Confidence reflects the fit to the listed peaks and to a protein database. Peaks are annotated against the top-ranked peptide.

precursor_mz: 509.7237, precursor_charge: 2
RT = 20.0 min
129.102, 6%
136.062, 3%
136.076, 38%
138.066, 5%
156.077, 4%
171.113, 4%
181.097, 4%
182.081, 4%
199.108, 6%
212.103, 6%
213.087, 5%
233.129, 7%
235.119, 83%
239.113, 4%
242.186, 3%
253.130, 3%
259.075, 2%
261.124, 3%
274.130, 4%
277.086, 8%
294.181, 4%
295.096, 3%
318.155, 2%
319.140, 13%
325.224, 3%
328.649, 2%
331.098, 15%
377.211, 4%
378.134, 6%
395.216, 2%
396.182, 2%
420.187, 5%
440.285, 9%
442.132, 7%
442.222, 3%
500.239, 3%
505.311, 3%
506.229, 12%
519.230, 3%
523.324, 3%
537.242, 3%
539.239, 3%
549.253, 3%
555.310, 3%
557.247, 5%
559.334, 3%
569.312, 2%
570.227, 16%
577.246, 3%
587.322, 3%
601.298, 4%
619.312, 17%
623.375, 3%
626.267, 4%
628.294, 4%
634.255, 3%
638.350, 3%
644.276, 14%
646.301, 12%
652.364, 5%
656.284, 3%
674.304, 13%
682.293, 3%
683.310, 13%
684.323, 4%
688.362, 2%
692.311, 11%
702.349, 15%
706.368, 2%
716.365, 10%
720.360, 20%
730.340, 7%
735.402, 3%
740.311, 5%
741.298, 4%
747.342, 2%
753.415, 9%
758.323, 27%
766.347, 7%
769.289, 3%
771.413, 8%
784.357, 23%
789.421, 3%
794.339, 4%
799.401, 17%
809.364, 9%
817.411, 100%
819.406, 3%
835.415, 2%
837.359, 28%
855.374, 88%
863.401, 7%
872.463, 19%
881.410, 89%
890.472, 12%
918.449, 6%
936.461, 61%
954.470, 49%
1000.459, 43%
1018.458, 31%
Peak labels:
- 182.081: y1 +Y
- 319.140: y2 +H
- 420.187: y3 +T
- 557.247: y4 +H
- 644.276: y5 +S
- 758.323: y6 +N
- 855.374: y7 +P
- 261.124: b2 +YP
- 837.359: b7
- 539.239: y4-H2O
- 626.267: y5-H2O
- 740.311: y6-H2O
- 741.298: y6-NH3
- 682.293: b6-H2O
- 233.129: a2
- 809.364: a7
- 537.242: int PNSHT
- 674.304: int PNSHTH
- 136.076: Y immonium
Proposed peptide: YPNSHTHY (near certain)
Elemental formula: C46H59N13O14
Calculated monoisotopic mass: 1017.4304 Da
Precursor mass error: +2.4 ppm
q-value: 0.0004
From protein: CCR4-NOT transcription complex subunit 1 (CNOT1, A5YKK6)
Position in protein: 2276-2283
Species: Homo sapiens

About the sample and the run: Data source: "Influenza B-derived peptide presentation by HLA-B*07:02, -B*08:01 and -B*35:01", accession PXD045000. Biological source: Homo sapiens. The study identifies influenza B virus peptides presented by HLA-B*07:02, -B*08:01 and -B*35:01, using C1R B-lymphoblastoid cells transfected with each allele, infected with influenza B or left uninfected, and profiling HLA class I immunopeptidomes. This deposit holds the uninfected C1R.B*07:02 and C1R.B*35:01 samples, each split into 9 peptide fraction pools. The peptides were not produced by a protease digestion step. What were the spectra measured on? Q Exactive.